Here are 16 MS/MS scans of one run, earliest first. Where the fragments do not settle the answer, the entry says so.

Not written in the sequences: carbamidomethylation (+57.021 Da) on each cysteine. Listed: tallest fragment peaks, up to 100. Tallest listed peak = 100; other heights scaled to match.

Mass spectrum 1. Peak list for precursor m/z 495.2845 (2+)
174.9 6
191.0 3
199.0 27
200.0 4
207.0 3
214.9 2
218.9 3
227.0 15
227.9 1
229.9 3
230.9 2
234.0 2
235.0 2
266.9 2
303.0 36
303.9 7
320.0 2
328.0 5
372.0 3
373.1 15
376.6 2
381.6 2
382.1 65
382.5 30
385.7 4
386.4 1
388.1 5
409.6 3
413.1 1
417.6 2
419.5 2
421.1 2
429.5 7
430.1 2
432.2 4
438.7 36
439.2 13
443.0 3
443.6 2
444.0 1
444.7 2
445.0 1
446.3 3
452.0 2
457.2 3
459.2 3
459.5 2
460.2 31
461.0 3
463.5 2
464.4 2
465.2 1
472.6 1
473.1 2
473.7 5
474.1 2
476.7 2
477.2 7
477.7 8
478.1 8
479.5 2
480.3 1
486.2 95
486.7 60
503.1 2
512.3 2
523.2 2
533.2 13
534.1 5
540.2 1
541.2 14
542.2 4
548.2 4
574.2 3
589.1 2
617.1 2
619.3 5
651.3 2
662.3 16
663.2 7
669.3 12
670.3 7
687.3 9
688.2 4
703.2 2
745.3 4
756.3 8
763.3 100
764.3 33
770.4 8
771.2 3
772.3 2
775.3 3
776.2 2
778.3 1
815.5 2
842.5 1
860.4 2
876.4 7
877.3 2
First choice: ILTETEKR
Conf.: good, 95%
Identified fragments: a2+ = 199.0; b2+ = 227.0; y2+ = 303.0; b3+ = 328.0; y6-H2O++ = 373.1; y6++ = 382.1; y3+ = 432.2; y7++ = 438.7; b4-H2O+ = 439.2; b4+ = 457.2; p-H2O++ = 486.2; y4+ = 533.2; y4+ isotope = 534.1; b5-NH3+ = 541.2; b5-NH3+ isotope = 542.2; y5+ = 662.3; y5+ isotope = 663.2; b6-H2O+ = 669.3; b6-H2O+ isotope = 670.3; b6+ = 687.3; b6+ isotope = 688.2; y6-H2O+ = 745.3; y6+ = 763.3; y6+ isotope = 764.3; y7+ = 876.4; y7+ isotope = 877.3

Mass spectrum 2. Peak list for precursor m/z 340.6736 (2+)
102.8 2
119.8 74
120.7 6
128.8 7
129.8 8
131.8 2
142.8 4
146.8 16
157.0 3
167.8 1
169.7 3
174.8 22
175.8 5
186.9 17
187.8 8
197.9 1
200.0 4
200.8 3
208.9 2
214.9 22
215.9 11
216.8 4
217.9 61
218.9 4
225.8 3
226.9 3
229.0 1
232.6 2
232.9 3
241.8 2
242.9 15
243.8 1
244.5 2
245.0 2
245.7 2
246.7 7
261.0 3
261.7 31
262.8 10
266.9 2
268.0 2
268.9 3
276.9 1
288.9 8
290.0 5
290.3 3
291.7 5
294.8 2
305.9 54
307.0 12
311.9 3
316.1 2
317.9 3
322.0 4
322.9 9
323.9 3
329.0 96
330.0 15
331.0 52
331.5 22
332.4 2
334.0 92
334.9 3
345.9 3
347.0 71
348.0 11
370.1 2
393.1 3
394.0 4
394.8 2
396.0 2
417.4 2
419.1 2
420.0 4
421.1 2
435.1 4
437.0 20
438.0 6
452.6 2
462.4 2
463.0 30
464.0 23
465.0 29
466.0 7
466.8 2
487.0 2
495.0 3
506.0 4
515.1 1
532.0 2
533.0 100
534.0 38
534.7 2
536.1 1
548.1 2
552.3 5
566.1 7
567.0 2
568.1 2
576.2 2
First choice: unassigned

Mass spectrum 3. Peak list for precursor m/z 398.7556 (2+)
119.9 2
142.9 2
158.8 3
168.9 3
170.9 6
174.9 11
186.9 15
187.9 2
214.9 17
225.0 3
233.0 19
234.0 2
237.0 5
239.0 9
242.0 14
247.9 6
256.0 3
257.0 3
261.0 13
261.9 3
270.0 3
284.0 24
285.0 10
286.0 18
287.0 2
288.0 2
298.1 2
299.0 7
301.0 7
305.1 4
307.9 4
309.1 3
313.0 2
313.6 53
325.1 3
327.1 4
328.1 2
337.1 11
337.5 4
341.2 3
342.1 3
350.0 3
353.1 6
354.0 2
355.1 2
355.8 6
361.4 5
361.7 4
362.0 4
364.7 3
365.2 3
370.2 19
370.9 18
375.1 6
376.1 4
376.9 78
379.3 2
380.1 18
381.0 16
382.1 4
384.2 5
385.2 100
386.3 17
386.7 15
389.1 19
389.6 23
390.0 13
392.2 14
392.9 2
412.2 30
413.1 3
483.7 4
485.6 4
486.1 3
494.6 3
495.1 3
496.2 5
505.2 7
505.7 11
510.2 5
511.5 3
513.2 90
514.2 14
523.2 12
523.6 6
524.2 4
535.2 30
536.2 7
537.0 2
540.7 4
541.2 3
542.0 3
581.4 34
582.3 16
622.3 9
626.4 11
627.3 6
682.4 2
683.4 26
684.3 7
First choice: LGIQPIR
Conf.: good, 90%
Identified fragments: y1+ = 174.9; b3+ = 284.0; y5++ = 313.6; y3+ = 385.2; y3+ isotope = 386.3; p-H2O++ = 389.6; b4+ = 412.2; b4+ isotope = 413.1; y4-NH3+ = 496.2; y4+ = 513.2; y4+ isotope = 514.2; b6+ = 622.3; y5+ = 626.4; y5+ isotope = 627.3; y6+ = 683.4; y6+ isotope = 684.3

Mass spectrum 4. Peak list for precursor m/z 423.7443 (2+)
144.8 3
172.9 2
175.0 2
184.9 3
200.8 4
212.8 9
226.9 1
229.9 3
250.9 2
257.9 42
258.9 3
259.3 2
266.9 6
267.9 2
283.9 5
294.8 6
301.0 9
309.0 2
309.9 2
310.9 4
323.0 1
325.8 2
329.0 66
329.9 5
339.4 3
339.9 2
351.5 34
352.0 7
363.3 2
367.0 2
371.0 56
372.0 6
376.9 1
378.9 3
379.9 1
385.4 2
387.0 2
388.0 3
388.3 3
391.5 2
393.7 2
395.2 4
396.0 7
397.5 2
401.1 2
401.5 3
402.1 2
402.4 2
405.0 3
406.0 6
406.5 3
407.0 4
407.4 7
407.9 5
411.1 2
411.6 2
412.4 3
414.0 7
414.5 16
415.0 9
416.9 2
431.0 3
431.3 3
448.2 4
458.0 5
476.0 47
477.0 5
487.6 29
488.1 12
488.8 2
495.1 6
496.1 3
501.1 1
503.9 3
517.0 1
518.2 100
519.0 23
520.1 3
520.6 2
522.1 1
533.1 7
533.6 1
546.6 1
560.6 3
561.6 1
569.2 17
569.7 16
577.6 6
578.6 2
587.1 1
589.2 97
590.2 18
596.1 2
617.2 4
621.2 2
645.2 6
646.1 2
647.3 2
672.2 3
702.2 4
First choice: unassigned

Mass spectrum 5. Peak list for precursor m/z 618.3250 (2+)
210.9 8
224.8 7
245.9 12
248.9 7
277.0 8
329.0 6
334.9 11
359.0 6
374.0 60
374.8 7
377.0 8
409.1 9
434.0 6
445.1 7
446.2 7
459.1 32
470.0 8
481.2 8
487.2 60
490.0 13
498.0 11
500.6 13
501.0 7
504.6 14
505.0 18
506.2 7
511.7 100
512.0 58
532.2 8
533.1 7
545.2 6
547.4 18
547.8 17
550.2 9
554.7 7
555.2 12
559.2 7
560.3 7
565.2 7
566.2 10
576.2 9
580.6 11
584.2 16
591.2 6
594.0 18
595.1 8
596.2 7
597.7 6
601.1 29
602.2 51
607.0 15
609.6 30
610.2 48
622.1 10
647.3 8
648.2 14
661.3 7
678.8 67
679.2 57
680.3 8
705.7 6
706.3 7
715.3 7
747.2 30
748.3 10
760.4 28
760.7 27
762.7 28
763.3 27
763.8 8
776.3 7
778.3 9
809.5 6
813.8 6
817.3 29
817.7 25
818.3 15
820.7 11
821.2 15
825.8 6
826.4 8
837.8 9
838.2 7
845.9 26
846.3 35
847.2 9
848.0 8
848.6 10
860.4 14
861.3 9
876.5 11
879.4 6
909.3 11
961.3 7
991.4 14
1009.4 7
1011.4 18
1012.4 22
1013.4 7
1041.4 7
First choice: no reliable match

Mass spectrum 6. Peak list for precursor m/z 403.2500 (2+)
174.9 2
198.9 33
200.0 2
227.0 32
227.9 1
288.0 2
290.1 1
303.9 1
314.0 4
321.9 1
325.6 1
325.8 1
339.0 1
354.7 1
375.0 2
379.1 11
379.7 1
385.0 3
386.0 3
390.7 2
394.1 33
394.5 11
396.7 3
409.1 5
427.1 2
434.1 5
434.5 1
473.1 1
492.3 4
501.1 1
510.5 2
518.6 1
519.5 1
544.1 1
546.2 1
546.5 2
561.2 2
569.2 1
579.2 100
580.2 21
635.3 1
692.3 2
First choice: LISLGFR
Conf.: good, 90%
Identified fragments: a2+ = 198.9; b2+ = 227.0; b3+ = 314.0; y3+ = 379.1; p-H2O++ = 394.1; b4-H2O+ = 409.1; y4+ = 492.3; y5+ = 579.2; y5+ isotope = 580.2; y6+ = 692.3

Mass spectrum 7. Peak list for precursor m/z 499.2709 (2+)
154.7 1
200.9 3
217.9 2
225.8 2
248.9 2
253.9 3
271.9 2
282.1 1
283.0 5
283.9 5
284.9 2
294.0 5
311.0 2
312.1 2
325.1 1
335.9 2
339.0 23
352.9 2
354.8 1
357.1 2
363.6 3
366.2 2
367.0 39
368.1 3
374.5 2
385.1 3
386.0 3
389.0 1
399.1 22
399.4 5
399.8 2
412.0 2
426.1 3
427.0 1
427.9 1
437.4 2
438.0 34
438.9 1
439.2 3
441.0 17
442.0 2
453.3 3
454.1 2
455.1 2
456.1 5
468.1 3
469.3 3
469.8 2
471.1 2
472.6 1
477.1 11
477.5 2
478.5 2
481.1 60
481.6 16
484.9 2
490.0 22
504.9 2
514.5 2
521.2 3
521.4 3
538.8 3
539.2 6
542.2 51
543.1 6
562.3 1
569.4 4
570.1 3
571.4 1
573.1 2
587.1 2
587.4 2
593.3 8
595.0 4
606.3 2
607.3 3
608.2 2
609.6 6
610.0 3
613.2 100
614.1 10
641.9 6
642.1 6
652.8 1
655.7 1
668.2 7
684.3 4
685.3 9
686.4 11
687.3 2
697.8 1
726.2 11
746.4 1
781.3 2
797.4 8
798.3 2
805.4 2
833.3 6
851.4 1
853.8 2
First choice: unknown

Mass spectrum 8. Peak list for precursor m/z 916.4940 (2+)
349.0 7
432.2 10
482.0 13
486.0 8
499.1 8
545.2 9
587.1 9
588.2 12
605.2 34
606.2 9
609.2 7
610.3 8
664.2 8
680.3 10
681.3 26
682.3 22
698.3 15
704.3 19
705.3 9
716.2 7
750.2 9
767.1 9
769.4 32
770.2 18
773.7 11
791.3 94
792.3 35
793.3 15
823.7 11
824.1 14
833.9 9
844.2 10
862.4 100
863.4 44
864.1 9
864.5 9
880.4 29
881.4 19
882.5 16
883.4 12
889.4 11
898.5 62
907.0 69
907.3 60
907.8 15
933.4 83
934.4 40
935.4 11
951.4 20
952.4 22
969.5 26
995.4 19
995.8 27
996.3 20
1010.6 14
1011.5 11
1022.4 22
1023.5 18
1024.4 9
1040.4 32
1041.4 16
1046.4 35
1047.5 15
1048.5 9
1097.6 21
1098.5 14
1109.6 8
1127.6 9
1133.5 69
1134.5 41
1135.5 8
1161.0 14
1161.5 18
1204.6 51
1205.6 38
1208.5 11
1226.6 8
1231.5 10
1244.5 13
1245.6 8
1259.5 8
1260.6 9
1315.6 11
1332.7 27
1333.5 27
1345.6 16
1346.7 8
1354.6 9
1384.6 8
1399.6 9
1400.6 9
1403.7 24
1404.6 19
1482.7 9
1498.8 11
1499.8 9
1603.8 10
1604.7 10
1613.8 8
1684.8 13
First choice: none found

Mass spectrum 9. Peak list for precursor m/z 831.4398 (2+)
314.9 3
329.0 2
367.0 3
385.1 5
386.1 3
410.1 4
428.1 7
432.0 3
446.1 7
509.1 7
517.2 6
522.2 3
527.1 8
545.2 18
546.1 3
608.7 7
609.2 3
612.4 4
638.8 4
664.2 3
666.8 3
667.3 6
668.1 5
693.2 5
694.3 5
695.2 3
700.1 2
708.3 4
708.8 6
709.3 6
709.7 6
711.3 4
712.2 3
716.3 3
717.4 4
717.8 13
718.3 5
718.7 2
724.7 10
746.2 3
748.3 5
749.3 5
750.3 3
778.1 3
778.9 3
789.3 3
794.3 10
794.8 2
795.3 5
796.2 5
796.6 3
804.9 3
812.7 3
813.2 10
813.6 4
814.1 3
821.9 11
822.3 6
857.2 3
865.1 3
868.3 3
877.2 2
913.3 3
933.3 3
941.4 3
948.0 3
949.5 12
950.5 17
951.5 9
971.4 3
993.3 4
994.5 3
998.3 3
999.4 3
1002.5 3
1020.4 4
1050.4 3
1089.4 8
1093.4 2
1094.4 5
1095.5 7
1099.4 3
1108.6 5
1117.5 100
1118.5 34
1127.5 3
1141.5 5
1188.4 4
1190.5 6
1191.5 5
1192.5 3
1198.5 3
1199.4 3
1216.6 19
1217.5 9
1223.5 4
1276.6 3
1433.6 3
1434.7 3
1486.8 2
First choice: SSSAIVPSPGDVFATVK
Conf.: good, 90%
Identified fragments: b5-H2O+ = 428.1; b5+ = 446.1; a6+ = 517.2; b6-H2O+ = 527.1; b6+ = 545.2; b6+ isotope = 546.1; y6+ = 664.2; b8-H2O+ = 711.3; b11+ = 998.3; y10-H2O+ = 1002.5; y10+ = 1020.4; y11+ = 1117.5; y11+ isotope = 1118.5; y12-H2O+ = 1198.5; y12+ = 1216.6; y12+ isotope = 1217.5

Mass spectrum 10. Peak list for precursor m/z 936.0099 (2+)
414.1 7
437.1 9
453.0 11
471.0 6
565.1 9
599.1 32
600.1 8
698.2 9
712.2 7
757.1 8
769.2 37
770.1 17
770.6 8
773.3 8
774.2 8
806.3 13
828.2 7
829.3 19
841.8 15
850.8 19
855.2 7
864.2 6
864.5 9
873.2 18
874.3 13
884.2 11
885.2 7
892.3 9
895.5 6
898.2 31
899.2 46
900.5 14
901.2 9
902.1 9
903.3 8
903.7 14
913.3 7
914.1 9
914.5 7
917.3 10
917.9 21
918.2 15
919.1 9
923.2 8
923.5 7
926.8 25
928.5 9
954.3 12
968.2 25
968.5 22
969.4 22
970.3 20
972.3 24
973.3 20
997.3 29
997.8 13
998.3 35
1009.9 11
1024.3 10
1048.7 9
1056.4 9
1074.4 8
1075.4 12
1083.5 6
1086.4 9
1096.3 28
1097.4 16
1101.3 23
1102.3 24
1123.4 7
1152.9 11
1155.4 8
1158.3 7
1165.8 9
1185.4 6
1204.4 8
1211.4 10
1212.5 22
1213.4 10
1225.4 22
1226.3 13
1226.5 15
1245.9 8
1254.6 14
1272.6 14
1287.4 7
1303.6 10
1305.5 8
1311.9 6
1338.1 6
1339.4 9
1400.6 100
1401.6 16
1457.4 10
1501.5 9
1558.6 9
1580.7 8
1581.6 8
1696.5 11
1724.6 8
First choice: VAAAGTPVEFVMVGQGPLK
Conf.: firm, 98%
Identified fragments: y4+ = 414.1; b6-H2O+ = 453.0; b6+ = 471.0; y6+ = 599.1; y6+ isotope = 600.1; y7+ = 698.2; y8+ = 829.3; y17++ = 850.8; p-H2O++ = 926.8; y9+ = 928.5; y10+ = 1075.4; b12-H2O+ = 1155.4; y11+ = 1204.4; b13-H2O+ = 1254.6; b13+ = 1272.6; y12+ = 1303.6; y13+ = 1400.6; y13+ isotope = 1401.6; b15+ = 1457.4; y14+ = 1501.5; y15+ = 1558.6; b18+ = 1724.6

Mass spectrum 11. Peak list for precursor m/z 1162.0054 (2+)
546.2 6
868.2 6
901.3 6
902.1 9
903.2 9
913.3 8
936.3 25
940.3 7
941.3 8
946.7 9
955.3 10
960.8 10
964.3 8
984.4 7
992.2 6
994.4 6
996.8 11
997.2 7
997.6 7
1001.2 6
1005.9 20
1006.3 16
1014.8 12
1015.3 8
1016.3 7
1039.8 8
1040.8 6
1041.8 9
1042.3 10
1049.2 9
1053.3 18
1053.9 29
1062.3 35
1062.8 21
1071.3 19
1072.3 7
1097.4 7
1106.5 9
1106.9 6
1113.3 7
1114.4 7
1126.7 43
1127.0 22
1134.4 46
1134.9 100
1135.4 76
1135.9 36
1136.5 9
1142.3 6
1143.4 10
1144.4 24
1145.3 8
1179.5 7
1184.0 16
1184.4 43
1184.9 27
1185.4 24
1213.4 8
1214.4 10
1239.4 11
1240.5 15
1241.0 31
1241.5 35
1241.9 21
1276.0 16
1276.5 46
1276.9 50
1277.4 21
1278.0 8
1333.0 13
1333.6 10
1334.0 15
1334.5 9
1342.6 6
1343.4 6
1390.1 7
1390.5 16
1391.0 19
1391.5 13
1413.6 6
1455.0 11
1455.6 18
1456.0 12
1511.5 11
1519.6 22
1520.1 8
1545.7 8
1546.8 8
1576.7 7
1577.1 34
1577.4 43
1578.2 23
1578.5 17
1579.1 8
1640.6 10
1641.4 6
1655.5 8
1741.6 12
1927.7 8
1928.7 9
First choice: no reliable match

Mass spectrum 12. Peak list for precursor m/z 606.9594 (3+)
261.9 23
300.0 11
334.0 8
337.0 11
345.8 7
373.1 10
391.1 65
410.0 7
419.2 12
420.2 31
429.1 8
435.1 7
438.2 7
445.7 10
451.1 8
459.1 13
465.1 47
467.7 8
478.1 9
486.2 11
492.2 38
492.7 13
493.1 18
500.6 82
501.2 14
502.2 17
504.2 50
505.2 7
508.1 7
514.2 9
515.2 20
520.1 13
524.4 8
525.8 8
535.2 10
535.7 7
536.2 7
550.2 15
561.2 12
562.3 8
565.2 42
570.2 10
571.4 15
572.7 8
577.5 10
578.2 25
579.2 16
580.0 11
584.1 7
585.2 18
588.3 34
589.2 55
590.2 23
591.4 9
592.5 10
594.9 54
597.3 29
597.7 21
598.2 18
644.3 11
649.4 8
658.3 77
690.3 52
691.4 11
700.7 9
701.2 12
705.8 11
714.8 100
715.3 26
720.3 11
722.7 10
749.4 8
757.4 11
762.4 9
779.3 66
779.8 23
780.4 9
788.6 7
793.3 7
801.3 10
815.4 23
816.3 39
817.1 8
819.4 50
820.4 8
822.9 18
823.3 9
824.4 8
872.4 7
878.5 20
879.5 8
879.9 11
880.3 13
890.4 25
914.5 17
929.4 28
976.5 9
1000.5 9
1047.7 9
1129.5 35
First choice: unknown

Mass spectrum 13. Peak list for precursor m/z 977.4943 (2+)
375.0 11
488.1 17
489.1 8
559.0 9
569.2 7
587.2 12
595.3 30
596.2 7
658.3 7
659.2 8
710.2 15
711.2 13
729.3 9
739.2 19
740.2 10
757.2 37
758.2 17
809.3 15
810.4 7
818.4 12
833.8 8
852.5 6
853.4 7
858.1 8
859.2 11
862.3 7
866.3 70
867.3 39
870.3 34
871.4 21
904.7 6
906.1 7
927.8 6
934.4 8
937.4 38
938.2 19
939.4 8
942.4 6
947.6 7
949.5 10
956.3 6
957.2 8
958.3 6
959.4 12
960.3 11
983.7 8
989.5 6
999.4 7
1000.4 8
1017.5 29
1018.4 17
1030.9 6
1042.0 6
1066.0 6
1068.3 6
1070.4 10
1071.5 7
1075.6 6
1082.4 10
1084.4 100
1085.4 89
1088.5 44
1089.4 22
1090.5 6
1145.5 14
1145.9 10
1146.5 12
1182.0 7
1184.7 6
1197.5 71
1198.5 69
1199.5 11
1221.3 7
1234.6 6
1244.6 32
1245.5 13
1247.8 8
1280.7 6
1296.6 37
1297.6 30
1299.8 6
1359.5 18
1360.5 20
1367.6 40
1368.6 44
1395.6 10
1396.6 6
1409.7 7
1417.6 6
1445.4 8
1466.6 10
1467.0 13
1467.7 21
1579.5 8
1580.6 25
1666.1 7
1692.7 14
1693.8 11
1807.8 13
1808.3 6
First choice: unknown

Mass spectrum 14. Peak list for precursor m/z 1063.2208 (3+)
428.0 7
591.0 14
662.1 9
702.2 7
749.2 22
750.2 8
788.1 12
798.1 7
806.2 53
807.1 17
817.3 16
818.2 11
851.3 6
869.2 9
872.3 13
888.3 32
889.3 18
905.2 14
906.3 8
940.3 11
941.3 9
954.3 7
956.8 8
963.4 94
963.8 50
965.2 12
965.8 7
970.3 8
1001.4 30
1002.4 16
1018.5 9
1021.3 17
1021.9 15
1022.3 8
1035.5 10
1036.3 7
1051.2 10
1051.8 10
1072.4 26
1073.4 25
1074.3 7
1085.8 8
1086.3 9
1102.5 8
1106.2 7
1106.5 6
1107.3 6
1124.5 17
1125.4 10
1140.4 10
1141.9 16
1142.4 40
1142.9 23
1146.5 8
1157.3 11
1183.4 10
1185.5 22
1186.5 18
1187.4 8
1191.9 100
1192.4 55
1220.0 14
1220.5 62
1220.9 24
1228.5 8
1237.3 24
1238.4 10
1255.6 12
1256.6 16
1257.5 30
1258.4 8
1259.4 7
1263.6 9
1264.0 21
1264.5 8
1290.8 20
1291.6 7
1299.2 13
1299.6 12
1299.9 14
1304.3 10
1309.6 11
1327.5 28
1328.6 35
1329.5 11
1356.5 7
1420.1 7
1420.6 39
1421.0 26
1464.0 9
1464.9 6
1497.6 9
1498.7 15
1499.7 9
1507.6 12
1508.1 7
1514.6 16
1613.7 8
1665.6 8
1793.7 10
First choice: HAPLPANLVAAPEDYGQALLQLVGSANQSSR
Conf.: firm, 98%
Identified fragments: y5+ = 591.0; y7+ = 749.2; y7+ isotope = 750.2; y8+ = 806.2; y8+ isotope = 807.1; y18++ = 954.3; b19++ = 965.2; y10+ or y19++ = 1018.5; b20++ = 1021.9; b21++ = 1085.8; y21++ = 1102.5; b22++ = 1142.4; y11+ = 1146.5; b23++ = 1191.9; b24++ = 1220.5; b25++ = 1264.0; b26++ = 1299.2; b27++ = 1356.5; b28++ = 1420.6; b29++ = 1464.0; b30++ = 1507.6

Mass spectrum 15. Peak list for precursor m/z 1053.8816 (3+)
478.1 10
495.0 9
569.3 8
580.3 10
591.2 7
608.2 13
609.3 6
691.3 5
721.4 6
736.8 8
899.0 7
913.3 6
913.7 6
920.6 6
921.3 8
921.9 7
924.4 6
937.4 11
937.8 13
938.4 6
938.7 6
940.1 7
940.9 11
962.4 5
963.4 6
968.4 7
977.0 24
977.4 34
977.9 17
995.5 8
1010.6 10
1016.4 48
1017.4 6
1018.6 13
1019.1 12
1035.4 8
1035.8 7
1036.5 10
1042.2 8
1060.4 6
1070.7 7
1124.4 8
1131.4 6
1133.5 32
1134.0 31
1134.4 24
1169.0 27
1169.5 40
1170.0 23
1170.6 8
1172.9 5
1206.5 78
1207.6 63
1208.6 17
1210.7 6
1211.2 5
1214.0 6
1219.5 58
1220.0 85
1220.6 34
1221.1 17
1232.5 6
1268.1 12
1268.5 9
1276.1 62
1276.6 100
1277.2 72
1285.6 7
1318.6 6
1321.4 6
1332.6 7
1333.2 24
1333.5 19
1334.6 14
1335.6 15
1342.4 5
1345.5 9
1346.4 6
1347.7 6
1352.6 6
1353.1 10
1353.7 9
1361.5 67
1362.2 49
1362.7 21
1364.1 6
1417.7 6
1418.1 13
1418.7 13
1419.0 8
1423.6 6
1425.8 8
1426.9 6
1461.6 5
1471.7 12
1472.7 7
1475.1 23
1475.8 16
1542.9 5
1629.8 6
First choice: unidentified

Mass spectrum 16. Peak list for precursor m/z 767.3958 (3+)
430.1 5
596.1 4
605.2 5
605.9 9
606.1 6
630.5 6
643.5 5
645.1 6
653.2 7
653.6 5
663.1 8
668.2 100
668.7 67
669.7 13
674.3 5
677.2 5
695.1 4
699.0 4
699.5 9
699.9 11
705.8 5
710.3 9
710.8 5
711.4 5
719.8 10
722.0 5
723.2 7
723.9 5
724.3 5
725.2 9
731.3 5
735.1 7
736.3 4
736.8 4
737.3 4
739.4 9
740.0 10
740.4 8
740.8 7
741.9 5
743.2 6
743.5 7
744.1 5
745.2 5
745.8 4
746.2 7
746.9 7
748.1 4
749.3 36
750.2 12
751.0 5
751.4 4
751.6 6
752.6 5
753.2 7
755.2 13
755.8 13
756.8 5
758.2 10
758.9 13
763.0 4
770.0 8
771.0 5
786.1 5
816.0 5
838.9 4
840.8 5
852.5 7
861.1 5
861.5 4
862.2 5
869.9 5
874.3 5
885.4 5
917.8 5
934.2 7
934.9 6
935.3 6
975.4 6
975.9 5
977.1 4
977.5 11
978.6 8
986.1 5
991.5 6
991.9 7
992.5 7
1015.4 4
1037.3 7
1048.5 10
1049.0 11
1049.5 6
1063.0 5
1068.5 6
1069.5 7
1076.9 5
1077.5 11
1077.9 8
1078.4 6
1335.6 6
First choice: none found

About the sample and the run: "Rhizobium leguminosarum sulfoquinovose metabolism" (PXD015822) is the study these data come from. organism=Rhizobium cf. leguminosarum. Proteolysis was carried out with trypsin. Setup: LTQ Orbitrap Elite, CID. MS2 resolution: low (0.5 m/z tolerance).